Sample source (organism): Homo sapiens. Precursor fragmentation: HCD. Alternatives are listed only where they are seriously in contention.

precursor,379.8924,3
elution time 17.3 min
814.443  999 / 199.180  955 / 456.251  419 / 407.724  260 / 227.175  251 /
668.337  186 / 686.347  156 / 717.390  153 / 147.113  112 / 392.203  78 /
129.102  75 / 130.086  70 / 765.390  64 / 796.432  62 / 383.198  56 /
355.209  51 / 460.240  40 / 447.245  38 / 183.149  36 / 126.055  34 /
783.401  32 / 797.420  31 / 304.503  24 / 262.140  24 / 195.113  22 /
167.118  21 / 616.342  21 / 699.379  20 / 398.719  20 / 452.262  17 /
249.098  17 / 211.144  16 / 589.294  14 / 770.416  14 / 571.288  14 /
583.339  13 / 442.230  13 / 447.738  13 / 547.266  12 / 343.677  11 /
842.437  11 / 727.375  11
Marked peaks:
ion	m/z
y1	147.11
y2	262.14
y4	460.24
y5	616.34
y6	717.39
y7	814.44
y7++	407.72
y8++	456.25
y8+++	304.50
b2	227.18
y1-H2O	129.10
y1-NH3	130.09
y4-H2O	442.23
y6-H2O	699.38
y7-H2O	796.43
y7-NH3	797.42
y7-H2O++	398.72
y8-H2O++	447.25
y8-NH3++	447.74
a2	199.18
internal PP-CO	167.12
internal LP-CO	183.15
internal PP	195.11
internal LP	211.14
internal PTR	355.21
internal PPTR	452.26
internal PTRPTD	668.34
Sequence: ILPPTRPTDK [0.99]
Modified residues: none
Molecular formula: C51H88N14O15
Mass error: +0.0 ppm
Explained intensity: 88%
Backbone bonds with an ion: 7 of 9
Precursor neutral mass: 1136.655 Da
Residues whose order the peaks leave open: P7-T8